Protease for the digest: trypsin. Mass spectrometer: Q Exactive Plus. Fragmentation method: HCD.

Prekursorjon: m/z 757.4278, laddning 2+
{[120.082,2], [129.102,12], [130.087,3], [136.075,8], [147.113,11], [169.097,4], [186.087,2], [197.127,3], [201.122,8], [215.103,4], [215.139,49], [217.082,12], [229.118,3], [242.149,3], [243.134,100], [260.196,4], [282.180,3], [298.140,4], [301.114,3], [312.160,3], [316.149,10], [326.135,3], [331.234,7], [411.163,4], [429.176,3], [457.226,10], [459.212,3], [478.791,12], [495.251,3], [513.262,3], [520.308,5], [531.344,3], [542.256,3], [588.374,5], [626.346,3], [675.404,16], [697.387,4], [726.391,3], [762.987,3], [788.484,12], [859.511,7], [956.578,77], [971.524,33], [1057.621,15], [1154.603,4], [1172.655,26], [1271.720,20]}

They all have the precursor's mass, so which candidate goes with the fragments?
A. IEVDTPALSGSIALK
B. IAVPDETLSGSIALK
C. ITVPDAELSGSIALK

Pick A, IEVDTPALSGSIALK. Per candidate, the matched b and y ions number 15 for A, 7 for B and 8 for C.

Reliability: 0.99
Fragment assignments:
| m/z | ion |
|---|---|
| 147.113 | y1 |
| 260.196 | y2 |
| 331.234 | y3 |
| 531.344 | y5 |
| 588.374 | y6 |
| 675.404 | y7 |
| 788.484 | y8 |
| 859.511 | y9 |
| 956.578 | y10 |
| 478.791 | y10++ |
| 1057.621 | y11 |
| 1172.655 | y12 |
| 1271.720 | y13 |
| 243.134 | b2 |
| 457.226 | b4 |
| 129.102 | y1-H2O |
| 130.087 | y1-NH3 |
| 520.308 | y11-H2O++ |
| 215.139 | a2 |
| 169.097 | PA internal |
| 201.122 | LS internal |
| 215.103 | VD internal |
| 217.082 | DT internal |
| 229.118 | EV internal |
| 282.180 | PAL internal |
| 298.140 | VDT-H2O internal |
| 316.149 | VDT internal |